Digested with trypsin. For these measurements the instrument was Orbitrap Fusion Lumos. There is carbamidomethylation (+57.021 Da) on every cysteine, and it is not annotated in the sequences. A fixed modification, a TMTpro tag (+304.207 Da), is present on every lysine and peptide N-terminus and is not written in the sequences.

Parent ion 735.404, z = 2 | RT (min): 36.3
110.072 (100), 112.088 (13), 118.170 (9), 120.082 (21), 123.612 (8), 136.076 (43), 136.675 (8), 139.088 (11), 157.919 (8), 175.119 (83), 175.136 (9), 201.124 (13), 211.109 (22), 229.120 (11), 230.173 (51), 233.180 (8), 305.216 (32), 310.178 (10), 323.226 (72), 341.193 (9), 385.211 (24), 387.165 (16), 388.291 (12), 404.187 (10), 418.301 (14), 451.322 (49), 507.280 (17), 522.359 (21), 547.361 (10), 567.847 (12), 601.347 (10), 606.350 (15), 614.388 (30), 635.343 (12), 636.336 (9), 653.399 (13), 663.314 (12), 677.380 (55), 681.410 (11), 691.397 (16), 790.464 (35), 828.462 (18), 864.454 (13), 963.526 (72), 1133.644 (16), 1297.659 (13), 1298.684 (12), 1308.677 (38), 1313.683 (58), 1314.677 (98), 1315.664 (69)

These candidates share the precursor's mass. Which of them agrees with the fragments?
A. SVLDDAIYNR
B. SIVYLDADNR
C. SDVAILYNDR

Result: C, SDVAILYNDR. Matched b and y ions per candidate: 2 for A, 2 for B and 8 for C.

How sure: confident, 99%
Peak labels: Imm-R-NH3 112.088, Imm-Y 136.076, y1 175.119, whole tag 305.216, y3-NH3 387.165, y3 404.187, b2 507.280, b3 606.350, y5-NH3 663.314, b4 677.380, b5 790.464, y7 864.454, y8 963.526